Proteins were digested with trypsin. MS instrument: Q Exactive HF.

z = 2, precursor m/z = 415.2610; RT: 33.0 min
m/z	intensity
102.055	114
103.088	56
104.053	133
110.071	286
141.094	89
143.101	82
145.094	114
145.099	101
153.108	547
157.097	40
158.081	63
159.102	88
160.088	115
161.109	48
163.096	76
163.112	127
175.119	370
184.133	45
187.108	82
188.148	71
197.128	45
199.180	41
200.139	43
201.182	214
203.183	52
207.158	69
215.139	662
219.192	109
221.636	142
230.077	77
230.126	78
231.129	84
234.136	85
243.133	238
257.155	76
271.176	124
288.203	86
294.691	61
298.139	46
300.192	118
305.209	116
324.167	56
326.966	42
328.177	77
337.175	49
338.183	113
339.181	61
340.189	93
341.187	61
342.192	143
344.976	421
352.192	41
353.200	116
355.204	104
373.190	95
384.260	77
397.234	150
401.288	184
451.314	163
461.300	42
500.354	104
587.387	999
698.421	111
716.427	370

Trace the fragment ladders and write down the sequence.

Precursor neutral mass is 828.507 Da (m/z 415.2610, charge state 2+).

Beginning at water plus a proton (19.018), read the y ions from the C-terminus:
y1 175.119: +156.101 = R
y2 288.203: +113.084 = L/I
y3 401.288: +113.085 = L/I
y4 500.354: +99.066 = V
y5 587.387: +87.033 = S
y6 716.427: +129.040 = E
Step from the final y ion to the whole peptide (MH+): 113.09 = L/I

The peptide comes out as LESVLIR, calculated mass 828.507 Da. Note that the steps do not separate L from I.

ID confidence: firm
Peak identities:
imm. E	102.06
y1	175.12
a2	215.14
b2	243.13
y2-NH3	271.18
y2	288.20
internal SVL	300.19
y3-NH3	384.26
y3	401.29
y4	500.35
y5	587.39
y6-H2O	698.42
y6	716.43